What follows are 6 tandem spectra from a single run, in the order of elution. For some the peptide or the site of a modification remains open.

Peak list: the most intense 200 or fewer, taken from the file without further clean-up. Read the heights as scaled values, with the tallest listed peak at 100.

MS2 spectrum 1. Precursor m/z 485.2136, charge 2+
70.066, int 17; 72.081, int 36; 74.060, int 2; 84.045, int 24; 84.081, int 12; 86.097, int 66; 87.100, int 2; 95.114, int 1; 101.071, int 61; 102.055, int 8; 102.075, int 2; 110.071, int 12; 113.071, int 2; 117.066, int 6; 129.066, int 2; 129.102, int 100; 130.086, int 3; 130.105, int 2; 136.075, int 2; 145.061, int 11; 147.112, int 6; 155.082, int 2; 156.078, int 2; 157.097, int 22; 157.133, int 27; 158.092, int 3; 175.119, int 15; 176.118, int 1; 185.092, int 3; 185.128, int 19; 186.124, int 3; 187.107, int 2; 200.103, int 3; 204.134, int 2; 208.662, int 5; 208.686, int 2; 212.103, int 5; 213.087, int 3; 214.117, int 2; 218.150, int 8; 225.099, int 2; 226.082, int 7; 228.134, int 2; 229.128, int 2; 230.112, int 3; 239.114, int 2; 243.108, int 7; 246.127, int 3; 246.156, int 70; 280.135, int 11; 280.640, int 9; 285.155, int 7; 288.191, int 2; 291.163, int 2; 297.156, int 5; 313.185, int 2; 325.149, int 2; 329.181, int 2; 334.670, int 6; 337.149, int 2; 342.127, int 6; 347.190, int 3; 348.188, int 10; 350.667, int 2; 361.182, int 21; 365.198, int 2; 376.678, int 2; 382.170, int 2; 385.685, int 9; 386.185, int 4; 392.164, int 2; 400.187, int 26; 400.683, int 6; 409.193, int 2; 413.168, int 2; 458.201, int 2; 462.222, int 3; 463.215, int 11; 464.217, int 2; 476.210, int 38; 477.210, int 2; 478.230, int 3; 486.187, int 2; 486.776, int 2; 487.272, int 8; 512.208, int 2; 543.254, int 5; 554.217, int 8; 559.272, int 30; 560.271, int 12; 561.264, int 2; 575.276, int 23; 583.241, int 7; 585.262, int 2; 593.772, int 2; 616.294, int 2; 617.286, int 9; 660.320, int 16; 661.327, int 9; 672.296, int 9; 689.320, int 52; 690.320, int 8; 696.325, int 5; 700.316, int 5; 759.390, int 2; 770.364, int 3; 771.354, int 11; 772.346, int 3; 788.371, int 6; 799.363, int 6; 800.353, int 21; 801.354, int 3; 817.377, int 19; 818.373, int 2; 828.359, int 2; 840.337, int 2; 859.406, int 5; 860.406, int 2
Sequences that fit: none found

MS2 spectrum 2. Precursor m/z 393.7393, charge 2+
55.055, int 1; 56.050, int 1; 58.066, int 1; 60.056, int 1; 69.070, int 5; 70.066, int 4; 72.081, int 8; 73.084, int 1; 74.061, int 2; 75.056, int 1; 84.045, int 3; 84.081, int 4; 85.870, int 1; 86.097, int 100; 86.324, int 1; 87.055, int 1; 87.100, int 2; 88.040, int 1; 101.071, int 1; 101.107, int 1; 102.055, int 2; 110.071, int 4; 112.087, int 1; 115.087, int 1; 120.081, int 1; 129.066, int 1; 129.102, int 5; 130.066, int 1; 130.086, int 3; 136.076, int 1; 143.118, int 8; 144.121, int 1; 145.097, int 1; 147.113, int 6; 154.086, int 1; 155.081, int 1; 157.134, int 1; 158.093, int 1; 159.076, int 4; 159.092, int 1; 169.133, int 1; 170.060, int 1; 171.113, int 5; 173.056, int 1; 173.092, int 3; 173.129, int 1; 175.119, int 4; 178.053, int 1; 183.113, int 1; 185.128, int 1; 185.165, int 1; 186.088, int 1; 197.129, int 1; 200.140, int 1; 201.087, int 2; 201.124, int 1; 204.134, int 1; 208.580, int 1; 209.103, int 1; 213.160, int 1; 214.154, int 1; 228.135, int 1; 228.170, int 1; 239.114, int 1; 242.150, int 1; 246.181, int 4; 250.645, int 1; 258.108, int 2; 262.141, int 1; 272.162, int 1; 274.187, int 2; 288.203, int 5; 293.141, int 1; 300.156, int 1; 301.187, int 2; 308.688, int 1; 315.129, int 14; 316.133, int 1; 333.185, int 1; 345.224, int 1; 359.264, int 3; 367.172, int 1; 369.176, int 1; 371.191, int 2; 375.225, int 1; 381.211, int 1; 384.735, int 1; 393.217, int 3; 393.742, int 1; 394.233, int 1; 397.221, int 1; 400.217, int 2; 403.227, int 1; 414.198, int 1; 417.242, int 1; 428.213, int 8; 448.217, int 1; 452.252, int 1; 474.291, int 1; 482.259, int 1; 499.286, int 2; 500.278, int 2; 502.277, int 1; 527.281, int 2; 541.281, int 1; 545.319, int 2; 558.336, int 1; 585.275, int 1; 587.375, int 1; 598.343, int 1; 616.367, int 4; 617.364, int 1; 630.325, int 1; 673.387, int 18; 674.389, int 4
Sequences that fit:
- LGQLIDK (75%)
- another sequence or form (25%)
Identified fragments: 84.045 imm Q-NH3, 84.081 imm K-NH3, 86.097 imm L/I, 87.100 imm L/I isotope, 88.040 imm D, 101.071 imm Q, 101.107 imm K, 129.102 y1-H2O+, 130.086 y1-NH3+, 143.118 a2+, 144.121 a2+ isotope, 147.113 y1+, 158.093 int(GQ-CO), 171.113 b2+, 186.088 int(GQ), 214.154 int(QL-CO), 242.150 int(QL), 262.141 y2+, 308.688 y5++, 375.225 y3+, 384.735 parent-H2O++, 393.742 parent++, 616.367 y5+, 617.364 y5+ isotope, 673.387 y6+, 674.389 y6+ isotope

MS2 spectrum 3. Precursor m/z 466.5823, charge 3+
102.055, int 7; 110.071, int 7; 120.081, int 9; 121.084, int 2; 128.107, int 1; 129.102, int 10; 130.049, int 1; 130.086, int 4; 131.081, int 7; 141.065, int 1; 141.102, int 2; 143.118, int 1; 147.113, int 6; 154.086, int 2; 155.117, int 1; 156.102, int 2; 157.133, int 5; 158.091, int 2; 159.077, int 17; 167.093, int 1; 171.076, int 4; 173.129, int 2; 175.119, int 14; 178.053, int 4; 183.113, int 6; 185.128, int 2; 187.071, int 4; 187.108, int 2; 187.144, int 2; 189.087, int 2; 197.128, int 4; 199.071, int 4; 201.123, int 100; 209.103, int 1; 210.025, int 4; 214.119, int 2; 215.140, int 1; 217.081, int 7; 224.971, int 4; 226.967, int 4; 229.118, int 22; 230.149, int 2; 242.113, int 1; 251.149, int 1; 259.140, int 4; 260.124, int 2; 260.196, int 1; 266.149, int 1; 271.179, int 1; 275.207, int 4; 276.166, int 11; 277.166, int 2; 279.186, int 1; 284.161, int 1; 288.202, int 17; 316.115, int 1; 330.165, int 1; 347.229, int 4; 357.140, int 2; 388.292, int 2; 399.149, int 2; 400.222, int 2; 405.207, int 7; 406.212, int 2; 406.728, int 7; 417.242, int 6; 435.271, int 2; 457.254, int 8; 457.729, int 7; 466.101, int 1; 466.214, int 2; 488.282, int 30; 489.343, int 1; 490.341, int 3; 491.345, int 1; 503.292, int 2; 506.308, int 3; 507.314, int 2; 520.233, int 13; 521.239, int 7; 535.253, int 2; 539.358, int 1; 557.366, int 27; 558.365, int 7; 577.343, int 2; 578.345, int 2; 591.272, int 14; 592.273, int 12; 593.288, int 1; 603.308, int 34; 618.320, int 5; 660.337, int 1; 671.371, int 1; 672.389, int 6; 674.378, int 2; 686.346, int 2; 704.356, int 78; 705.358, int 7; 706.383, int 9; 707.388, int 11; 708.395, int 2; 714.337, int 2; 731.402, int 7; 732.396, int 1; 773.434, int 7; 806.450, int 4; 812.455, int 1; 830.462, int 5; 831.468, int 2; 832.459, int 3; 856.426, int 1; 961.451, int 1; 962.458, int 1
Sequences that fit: unknown
Several fragments fit a peptide of similar m/z: ALLHAAEVADETR, 3+, precursor 465.91. Ions: 175.119 y1+, 185.128 b2+, 276.166 y2+, 405.207 y3+, 435.271 b4+, 506.308 b5+, 520.233 y4+, 577.343 b6+, 591.272 y5+, 706.383 b7+

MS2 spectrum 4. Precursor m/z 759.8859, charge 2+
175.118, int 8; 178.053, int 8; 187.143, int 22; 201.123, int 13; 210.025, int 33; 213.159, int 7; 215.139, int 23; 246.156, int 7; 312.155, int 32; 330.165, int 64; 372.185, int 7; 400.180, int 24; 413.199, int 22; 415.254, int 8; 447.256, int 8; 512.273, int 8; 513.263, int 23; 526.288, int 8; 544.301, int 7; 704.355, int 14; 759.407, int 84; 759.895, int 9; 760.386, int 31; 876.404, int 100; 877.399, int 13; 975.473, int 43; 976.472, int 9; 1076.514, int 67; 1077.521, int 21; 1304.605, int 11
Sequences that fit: no peptide assigned

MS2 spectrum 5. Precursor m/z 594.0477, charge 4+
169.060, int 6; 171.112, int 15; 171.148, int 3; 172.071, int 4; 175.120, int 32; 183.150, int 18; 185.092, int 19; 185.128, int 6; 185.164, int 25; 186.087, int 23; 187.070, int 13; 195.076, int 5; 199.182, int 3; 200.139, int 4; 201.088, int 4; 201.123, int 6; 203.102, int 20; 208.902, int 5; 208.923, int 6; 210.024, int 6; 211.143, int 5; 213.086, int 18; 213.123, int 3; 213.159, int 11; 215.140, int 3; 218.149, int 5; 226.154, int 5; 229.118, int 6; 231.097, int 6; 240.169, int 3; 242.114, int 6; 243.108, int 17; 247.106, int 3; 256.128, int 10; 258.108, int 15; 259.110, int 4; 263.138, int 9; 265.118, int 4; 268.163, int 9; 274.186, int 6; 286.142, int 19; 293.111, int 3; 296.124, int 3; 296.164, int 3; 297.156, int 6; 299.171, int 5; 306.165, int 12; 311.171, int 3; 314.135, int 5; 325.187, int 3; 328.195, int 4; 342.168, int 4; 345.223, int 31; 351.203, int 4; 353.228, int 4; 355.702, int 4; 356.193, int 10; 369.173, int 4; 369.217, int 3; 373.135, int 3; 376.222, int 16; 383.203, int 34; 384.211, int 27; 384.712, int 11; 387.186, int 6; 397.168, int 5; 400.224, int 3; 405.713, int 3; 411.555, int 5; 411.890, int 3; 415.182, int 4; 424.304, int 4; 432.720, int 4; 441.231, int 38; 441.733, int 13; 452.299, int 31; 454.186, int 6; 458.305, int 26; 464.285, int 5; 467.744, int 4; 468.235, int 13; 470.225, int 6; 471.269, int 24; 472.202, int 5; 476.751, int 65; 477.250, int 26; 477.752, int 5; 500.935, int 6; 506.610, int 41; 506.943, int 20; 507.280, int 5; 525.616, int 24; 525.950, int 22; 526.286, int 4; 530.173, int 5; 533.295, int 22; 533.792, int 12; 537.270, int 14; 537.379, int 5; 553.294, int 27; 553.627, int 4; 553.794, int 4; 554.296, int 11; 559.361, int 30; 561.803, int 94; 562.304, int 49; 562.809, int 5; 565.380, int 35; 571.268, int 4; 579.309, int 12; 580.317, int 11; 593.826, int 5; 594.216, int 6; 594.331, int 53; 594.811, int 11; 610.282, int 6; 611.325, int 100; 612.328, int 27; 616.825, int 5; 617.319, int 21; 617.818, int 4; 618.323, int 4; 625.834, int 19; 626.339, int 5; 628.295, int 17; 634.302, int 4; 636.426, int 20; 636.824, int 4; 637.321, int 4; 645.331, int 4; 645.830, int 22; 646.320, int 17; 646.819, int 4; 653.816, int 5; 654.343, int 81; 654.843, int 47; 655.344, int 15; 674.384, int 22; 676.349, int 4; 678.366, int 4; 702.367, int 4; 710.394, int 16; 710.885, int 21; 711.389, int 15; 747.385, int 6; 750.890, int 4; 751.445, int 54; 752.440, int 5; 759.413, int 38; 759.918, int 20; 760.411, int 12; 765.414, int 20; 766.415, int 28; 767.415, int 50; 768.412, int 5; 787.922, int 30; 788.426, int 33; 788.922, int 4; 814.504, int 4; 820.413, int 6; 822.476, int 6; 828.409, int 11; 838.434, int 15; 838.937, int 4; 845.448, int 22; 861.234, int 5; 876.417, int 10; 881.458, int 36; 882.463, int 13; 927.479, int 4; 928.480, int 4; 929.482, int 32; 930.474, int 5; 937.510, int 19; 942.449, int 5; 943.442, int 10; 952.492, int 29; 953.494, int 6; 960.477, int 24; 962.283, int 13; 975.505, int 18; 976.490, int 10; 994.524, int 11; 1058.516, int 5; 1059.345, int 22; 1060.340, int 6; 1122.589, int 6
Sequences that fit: no peptide assigned
Several fragments fit a peptide of similar m/z: RPVVIADADGNDTIAVR, 3+, precursor 594.65. Ions: 175.120 y1+, 274.186 y2+, 345.223 y3+, 353.228 b3+, 452.299 b4+, 458.305 y4+, 565.380 b5+, 674.384 y6+, 751.445 b7+, 788.426 y7+, 845.448 y8+, 937.510 b9+, 960.477 y9+

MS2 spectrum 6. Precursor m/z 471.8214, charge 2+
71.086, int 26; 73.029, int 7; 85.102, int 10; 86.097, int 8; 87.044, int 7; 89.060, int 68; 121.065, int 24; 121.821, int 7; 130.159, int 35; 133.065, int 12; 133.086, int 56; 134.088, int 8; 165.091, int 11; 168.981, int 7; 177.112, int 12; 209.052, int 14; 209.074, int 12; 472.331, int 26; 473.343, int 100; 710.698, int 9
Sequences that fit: no confident match

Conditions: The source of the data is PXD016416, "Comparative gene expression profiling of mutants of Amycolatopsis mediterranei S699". The sample was prepared from Amycolatopsis mediterranei S699. Cells lysed in SDS/DTT buffer with heat-freeze cycles and bead beating, acetone/TCA precipitation, trypsin digestion (in-solution or in-gel), nanoLC C18 reversed-phase with data-dependent MS/MS on an Orbitrap. Sample details: material: cells. The proteins underwent trypsin digestion. Recorded on Q Exactive.